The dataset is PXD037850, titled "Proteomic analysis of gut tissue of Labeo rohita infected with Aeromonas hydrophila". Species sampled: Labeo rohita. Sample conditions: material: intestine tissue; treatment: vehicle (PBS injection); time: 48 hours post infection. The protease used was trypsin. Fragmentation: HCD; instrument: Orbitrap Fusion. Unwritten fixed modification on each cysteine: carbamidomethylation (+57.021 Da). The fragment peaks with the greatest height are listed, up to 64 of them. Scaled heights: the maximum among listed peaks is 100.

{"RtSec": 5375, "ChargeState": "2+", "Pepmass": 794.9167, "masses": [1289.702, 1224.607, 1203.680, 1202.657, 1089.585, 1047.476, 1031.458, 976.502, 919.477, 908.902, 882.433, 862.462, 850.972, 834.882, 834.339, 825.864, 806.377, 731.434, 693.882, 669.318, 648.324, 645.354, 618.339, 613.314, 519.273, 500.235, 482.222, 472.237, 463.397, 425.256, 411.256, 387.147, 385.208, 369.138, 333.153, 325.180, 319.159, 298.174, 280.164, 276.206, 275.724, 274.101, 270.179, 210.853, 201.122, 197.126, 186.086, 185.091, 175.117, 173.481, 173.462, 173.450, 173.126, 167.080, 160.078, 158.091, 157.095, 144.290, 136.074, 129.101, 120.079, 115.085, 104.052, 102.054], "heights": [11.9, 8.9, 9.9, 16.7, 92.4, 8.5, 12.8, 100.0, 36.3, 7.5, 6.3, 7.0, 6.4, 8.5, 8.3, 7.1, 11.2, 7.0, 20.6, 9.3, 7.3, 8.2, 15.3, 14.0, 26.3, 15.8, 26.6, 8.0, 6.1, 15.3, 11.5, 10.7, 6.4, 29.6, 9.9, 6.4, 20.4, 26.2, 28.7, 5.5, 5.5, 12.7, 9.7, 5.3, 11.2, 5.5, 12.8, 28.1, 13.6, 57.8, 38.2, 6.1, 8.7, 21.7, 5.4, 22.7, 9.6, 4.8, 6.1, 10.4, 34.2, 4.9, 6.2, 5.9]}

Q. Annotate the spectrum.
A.
y10 976.502
y11 1089.585
y9 919.477
b4-H2O 369.138
int PSI-H2O 280.164
int PS 185.091
b5-H2O 482.222
y5 519.273
int PSI 298.174
int PS-H2O 167.080
y14 2+ 693.882
y3 319.159
b5 500.235
y6 618.339
b6 613.314
y13 1289.702
int PSIL 411.256
int SI 201.122
b4 387.147
y1-H2O 129.101
int PS-CO 157.095
int SI-CO 173.126
y13 2+ 645.354
a5 472.237
y8 862.462
imm(M) 104.052

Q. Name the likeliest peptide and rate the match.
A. SDPSILGGMIVSIGDK
Estimated confidence: almost certain

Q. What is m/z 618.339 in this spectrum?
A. m/z 618.339 is due to y6, that is, the last 6 residues (VSIGDK), charge 1+.

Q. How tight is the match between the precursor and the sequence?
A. Calculation gives m/z 794.9162, hence an error of +0.7 ppm.

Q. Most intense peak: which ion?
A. mz=976.502; ion=y10; description=the last 10 residues (GGMIVSIGDK), charge 1+

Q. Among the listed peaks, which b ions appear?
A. b4, b5 and b6.